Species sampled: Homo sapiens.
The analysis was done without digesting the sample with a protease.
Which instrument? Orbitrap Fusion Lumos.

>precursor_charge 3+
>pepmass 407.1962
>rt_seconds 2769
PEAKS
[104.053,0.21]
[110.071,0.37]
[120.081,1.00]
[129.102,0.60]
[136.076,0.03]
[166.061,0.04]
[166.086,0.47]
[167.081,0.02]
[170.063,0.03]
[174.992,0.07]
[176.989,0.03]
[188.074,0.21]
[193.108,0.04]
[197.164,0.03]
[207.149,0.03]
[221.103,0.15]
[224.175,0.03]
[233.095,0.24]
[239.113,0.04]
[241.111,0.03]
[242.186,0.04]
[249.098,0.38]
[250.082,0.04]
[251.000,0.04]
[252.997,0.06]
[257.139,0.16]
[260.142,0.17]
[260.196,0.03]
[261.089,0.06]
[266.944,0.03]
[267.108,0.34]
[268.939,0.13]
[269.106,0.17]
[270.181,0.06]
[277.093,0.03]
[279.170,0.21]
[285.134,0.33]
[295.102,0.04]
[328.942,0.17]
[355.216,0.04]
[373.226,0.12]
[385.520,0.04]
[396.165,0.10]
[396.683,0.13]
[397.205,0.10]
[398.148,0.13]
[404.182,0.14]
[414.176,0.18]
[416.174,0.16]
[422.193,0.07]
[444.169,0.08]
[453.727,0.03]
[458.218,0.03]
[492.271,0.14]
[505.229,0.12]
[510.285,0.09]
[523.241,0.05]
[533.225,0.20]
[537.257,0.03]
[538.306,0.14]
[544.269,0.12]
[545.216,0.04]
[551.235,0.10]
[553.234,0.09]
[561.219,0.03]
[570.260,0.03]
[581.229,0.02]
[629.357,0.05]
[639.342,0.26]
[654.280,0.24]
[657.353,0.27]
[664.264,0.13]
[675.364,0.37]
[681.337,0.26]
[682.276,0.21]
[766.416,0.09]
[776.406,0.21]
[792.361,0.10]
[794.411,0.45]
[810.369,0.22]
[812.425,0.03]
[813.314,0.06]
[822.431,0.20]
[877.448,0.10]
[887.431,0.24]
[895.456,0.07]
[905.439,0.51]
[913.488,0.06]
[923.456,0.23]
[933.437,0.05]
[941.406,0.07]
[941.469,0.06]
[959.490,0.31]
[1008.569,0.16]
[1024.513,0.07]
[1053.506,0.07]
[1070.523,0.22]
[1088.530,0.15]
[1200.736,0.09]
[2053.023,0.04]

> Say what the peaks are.
166.086  y1 +F
279.170  y2 +L
538.306  y4 +MK
675.364  y5 +H
822.431  y6 +F
959.490  y7 +H
1088.530  y8 +E
261.089  b2 +ME
398.148  b3 +H
545.216  b4 +F
682.276  b5 +H
813.314  b6 +M
941.406  b7 +K
1070.523  y8-H2O
664.264  b5-H2O
233.095  a2
654.280  a5
373.226  int MKL
396.165  int EHF-H2O
414.176  int EHF
416.174  int FHM
422.193  int HFH
510.285  int HMKL
544.269  int FHMK
551.235  int EHFH
553.234  int HFHM
104.053  imm(M)
110.071  imm(H)
120.081  imm(F)

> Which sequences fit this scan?
MEHFHMKLF (near certain, 99%)